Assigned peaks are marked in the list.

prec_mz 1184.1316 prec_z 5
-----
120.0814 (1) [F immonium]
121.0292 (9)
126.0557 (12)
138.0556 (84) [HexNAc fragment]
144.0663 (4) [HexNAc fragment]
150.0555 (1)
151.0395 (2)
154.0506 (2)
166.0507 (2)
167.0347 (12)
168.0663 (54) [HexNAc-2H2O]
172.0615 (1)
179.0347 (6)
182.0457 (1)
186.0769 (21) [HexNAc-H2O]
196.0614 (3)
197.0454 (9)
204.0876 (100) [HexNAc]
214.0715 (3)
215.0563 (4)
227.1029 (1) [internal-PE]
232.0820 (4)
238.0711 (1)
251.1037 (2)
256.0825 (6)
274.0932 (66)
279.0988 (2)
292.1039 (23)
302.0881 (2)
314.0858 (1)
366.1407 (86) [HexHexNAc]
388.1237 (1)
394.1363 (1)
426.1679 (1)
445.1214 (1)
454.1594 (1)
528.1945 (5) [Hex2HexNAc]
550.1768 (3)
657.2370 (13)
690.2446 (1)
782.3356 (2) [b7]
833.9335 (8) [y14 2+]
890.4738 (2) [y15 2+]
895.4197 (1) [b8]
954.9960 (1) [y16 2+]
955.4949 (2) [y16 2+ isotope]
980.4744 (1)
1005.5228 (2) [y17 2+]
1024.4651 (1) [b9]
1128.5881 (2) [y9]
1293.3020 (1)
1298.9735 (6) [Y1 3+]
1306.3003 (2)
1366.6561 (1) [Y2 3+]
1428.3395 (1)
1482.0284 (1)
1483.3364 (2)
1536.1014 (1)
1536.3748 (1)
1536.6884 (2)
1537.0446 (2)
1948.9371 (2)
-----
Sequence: ADTHDEILEGLNFNLTEIPEAQIHEGFQELLR plus an N-glycan near 2223 Da; its composition is open, taking the precursor as the M+2 isotope peak
Match probability: 0.90
Neutral mass: 5915.622 Da

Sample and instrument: This sample is of Homo sapiens origin. Conditions of this sample: material: blood plasma; clinical group: intubated premature infant with lung injury. The enzyme used for digestion was trypsin. Run on Q Exactive, fragmented with HCD.